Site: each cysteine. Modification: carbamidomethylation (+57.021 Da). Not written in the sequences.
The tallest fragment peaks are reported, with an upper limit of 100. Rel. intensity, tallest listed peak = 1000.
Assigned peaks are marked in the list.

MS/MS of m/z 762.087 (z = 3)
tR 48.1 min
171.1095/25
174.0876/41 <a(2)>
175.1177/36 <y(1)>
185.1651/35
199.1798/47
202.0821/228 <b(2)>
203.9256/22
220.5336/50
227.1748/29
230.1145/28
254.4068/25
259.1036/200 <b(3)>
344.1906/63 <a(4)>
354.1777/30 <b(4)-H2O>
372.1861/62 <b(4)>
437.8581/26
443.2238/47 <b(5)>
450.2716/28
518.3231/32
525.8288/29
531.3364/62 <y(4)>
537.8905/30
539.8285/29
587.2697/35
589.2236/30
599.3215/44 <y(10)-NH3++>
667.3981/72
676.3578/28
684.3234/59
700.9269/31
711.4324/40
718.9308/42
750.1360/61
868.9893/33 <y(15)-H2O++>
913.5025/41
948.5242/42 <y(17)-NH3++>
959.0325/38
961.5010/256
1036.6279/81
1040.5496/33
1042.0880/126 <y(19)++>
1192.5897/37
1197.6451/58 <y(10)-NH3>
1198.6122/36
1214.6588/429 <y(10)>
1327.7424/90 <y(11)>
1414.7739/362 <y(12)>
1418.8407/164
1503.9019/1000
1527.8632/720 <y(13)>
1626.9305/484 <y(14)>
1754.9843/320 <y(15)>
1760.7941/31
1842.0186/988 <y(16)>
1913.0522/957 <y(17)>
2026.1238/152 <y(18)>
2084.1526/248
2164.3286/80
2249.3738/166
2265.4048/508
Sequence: NSGLASQVISLPPFQVDLSRR
Certainty: moderate, 70%
Other possibilities: NSGLASQVISIPPFQVDLSRR (very weak, 25%)
Precursor neutral mass: 2283.239 Da

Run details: Peptides were produced with trypsin as the protease. Spectra from Q Exactive Plus.